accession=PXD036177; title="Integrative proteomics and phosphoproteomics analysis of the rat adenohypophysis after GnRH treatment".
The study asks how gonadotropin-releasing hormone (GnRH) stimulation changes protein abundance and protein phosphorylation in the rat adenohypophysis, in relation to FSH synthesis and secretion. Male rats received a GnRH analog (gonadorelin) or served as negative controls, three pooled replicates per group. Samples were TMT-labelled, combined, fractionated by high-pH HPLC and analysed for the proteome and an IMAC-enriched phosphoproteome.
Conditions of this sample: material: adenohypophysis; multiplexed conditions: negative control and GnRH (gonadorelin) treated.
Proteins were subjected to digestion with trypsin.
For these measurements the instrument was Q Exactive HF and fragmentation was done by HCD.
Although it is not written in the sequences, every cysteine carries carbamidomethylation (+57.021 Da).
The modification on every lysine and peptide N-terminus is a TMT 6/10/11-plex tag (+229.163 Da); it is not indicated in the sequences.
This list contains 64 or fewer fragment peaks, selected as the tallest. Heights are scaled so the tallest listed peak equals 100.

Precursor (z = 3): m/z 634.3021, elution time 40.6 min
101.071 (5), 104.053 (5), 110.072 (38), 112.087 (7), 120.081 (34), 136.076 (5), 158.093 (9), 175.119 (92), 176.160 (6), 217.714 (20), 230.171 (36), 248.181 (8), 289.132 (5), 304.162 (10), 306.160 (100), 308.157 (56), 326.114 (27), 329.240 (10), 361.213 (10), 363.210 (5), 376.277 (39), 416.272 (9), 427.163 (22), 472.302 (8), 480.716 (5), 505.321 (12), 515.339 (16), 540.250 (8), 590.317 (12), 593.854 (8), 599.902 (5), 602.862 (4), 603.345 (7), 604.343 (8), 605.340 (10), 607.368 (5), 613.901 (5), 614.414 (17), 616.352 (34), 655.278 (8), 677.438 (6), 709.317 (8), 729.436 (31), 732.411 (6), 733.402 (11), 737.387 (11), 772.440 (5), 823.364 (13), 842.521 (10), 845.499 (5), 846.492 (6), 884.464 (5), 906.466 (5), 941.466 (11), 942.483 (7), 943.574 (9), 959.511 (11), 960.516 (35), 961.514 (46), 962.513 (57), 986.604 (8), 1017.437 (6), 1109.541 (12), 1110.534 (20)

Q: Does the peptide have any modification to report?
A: None to report.

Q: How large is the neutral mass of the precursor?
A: The calculation (m/z − 1.00728) × 3 returns 1899.884 Da.

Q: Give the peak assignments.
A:
- y1, 175.119
- y2, 304.162
- y5, 709.317
- y6, 823.364
- y7(2+), 480.716
- y8, 1017.437
- b1, 361.213
- b3, 590.317
- b4, 737.387
- b5, 884.464
- b6, 941.466
- y1-NH3, 158.093
- imm Q, 101.071
- imm M, 104.053
- imm H, 110.072
- imm R-NH3, 112.087
- imm F, 120.081
- whole tag, 230.171

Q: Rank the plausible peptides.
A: MTQFFGHNFEEER, 99%